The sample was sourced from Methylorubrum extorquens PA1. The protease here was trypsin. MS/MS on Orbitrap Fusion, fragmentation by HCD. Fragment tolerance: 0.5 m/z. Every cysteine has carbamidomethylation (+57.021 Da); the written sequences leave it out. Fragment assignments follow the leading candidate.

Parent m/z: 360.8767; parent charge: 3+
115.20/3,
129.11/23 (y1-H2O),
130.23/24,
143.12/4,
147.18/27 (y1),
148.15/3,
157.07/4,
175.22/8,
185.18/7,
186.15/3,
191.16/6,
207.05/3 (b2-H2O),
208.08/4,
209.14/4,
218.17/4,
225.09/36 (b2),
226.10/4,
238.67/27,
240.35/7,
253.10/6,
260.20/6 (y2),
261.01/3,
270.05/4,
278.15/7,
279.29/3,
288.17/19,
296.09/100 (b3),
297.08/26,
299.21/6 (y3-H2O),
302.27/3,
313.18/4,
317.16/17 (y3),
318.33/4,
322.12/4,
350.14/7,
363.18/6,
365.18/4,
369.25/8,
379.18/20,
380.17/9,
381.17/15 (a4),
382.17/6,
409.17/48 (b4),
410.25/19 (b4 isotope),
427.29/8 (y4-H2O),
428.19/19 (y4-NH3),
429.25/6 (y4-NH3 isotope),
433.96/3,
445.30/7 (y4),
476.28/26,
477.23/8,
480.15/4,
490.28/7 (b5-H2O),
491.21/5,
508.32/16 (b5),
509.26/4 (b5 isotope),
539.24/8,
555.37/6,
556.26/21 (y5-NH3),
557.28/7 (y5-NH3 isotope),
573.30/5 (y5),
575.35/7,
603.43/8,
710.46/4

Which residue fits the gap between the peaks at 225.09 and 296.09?
Delta = 71.00; match: alanine (A) (residue mass 71.04).

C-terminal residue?
K = lysine.

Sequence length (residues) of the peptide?
10 residues in total.

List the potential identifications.
SHAIVQQGLK - 99%

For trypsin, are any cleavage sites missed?
Missed sites: 0.

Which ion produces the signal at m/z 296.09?
The identity of the m/z 296.09 peak is b3: the first 3 residues (SHA), charge 1+.

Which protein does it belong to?
Glutamate synthase [NADPH] large chain (gltB, A0AAX3WCW4), residues 64 to 73; it is shared, with other genes numbering 1.

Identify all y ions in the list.
y1, y2, y3, y4 and y5.